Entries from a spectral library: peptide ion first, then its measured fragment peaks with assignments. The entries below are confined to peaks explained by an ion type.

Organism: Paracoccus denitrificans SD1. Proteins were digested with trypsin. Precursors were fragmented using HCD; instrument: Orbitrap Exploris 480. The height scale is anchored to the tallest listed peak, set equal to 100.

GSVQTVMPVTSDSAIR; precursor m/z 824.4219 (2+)
175.119	4	y1+
212.102	4	int QT-H2O
226.118	11	b3-H2O+
228.134	8	int VQ
230.114	3	int QT
244.129	5	b3+
311.171	6	int VQT-H2O
315.167	2	int SVQ
329.182	5	int VQT
372.187	4	b4+
446.273	8	y4+
455.224	6	b5-H2O+
473.239	7	b5+
538.776	2	y10++
554.292	15	b6-H2O+
572.304	5	b6+
648.330	4	y6+
685.334	7	b7-H2O+
693.854	3	y13-H2O++
703.349	2	b7+
749.376	7	y7+
848.447	4	y8+
928.481	2	y9-NH3+
945.499	100	y9+
1058.530	2	y10-H2O+
1076.540	69	y10+
1175.610	23	y11+
1276.657	22	y12+
Confidence in the match: 0.99

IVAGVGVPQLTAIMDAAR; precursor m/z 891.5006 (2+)
175.119	2	y1+
185.165	8	a2+
213.160	8	b2+
214.118	2	int GVG
226.118	2	int PQ
228.134	5	int VAG
246.156	1	y2+
284.196	2	b3+
285.155	6	int AGVG
313.186	3	int GVGV
313.223	2	a4+
317.193	7	y3+
327.202	5	int VAGV
339.203	4	int PQL
341.218	11	b4+
412.293	4	a5+
432.222	2	y4+
438.269	3	int VPQL
440.290	4	b5+
469.313	8	a6+
479.297	3	b6-H2O+
497.308	19	b6+
563.258	2	y5+
568.382	5	a7+
578.367	4	b7-H2O+
593.817	8	y11++
596.377	5	b7+
676.342	2	y6+
747.381	3	y7+
848.428	6	y8+
961.510	4	y9+
1089.568	2	y10+
1169.610	2	y11-NH3+
1186.624	100	y11+
1285.692	4	y12+
1342.714	22	y13+
1441.791	1	y14+
1498.816	3	y15+
1569.845	3	y16+
Confidence in the match: 0.99

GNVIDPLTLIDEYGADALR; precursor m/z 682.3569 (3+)
155.045	16	b2-NH3+
172.072	74	b2+
175.119	18	y1+
183.149	8	int PL-CO
187.144	6	int LT-CO
211.145	10	int PL
215.139	8	int LT
217.082	4	int DE-CO
229.118	8	int ID
243.146	17	a3+
245.077	11	int DE
271.141	48	b3+
288.203	3	y2+
294.181	12	int PLT-H2O
312.193	15	int PLT
326.171	8	int IDP
342.201	3	int LID
359.241	30	y3+
367.198	3	b4-NH3+
383.198	7	y7++
384.222	7	b4+
425.276	8	int PLTL
427.220	9	int DPLT
474.269	17	y4+
499.251	6	b5+
545.306	17	y5+
602.325	100	y6+
653.385	17	int PLTLID
709.386	3	b7+
765.390	60	y7+
773.909	3	y14++
792.425	3	b8-H2O+
810.439	12	b8+
894.434	31	y8+
923.518	11	b9+
991.440	3	y9-H2O+
1009.459	80	y9+
1122.542	32	y10+
1235.626	14	y11+
1336.671	17	y12+
Confidence in the match: 0.99

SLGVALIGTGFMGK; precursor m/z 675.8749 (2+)
104.053	14	immonium M
120.081	60	immonium F
129.102	55	y1-H2O+
147.113	11	y1+
157.097	10	int GV
171.112	7	int LG
173.128	98	a2+
187.108	9	y2-NH3+
201.123	64	b2+
204.135	37	y2+
228.134	32	int GVA
258.144	83	b3+
329.217	31	a4+
335.176	28	y3+
339.201	10	b4-H2O+
341.219	24	int LGVA
357.215	13	b4+
410.240	28	b5-H2O+
428.251	9	b5+
523.325	9	b6-H2O+
539.263	12	y5+
541.329	8	b6+
640.305	10	y6+
697.333	100	y7+
810.418	83	y8+
923.495	52	y9+
994.533	79	y10+
1150.622	32	y12+
1186.637	7	b13-H2O+
Confidence in the match: 0.99